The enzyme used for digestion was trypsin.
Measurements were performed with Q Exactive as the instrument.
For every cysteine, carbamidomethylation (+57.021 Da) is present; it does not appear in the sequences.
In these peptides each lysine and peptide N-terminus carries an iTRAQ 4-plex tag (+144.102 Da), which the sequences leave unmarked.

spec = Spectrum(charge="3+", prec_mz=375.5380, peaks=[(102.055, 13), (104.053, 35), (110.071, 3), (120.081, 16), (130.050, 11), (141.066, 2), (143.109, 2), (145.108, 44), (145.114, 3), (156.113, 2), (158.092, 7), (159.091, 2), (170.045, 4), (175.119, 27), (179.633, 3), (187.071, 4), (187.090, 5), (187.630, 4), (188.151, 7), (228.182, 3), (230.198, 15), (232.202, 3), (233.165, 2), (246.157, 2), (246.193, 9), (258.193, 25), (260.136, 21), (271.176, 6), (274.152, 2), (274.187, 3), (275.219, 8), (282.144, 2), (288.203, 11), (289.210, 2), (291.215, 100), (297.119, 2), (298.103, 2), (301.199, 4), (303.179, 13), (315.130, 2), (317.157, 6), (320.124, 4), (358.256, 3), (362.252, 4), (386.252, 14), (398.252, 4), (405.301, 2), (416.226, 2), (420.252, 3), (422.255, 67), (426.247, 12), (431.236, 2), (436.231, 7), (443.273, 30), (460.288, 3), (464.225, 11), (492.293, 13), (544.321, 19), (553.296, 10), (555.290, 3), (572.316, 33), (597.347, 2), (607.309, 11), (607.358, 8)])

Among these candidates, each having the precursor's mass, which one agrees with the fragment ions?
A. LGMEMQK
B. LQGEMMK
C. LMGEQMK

Answer: B
b and y ions matched in the spectrum: 2 for A, 7 for B and 3 for C.

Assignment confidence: secure
Interpreted peaks: y1 (291.215) | y2 (422.255) | intact tag (145.108) | imm(M) (104.053) | b4 (572.316) | b3 (443.273) | b1 (258.193) | a4 (544.321) | a1 (230.198) | b2 (386.252) | imm(E) (102.055) | b3-NH3 (426.247) | y3 (553.296) | internal-GE (187.071) | a2 (358.256) | b4-NH3 (555.290) | y1-NH3 (274.187) | internal-QGE-H2O (297.119) | internal-QGE (315.130)